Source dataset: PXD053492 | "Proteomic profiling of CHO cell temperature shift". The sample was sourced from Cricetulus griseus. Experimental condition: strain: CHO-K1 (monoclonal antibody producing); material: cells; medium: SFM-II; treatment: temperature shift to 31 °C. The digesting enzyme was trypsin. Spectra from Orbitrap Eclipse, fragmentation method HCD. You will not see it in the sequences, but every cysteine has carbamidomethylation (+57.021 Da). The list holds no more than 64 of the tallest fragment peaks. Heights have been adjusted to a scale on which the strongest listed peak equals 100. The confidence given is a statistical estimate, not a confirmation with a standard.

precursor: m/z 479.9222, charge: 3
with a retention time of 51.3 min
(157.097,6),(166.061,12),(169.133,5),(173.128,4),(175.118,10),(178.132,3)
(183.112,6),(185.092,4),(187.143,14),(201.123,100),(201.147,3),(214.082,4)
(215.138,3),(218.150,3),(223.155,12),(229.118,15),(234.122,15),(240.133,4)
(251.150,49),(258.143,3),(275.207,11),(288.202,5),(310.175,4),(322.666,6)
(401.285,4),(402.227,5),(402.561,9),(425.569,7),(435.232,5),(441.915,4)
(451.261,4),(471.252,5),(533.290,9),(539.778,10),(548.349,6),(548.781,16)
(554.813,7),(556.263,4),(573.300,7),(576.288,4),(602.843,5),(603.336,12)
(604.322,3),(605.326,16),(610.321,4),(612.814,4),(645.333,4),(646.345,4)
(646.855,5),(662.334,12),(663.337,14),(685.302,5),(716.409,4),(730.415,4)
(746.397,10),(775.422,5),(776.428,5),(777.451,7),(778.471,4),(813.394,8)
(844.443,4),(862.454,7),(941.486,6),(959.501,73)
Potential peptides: {"DLLHPSLEEEKK": "50%", "DILHPSLEEEKK": "50%"}
I/L variants: identical fragment masses.
Precursor neutral mass: 1436.745 Da
Annotated peaks, assuming the first: a2 = 201.12, y8 = 959.50, int(LH) = 251.15, y9++ = 548.78, y10++ = 605.33, b2 = 229.12, int(LH-CO) = 223.16, y5 = 662.33, y2 = 275.21, y9-H2O++ = 539.78, y4 = 533.29, y7 = 862.45, y8-H2O = 941.49, y5-H2O++ = 322.67, int(PS-CO) = 157.10, y8-H2O++ = 471.25, b7 = 776.43, int(PSLEEE) = 685.30, int(LHPS) = 435.23, y6 = 775.42, int(PS) = 185.09, int(PSLEE) = 556.26, b6-H2O = 645.33, b4++ = 240.13, y7-H2O = 844.44, y4-H2O++ = 258.14